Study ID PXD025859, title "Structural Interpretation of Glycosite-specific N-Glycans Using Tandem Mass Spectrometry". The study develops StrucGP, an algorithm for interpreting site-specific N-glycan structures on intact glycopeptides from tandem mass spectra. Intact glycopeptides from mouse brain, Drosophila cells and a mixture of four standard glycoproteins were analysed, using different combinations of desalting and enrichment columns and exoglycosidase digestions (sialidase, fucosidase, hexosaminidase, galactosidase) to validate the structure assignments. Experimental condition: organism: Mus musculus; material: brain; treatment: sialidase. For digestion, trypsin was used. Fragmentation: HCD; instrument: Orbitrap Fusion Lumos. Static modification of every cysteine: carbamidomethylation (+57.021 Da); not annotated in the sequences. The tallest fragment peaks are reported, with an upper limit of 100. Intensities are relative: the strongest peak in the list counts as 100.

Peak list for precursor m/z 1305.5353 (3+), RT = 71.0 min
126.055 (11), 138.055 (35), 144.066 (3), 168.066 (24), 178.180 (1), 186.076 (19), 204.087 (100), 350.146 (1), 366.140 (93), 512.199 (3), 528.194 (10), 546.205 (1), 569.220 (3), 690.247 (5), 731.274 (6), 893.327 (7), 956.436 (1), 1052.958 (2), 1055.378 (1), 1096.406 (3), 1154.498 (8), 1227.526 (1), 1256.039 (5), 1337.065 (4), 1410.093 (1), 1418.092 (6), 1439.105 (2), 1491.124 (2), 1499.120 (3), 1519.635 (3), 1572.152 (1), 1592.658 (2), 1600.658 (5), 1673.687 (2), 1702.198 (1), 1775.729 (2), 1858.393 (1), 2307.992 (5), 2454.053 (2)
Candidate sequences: no reliable match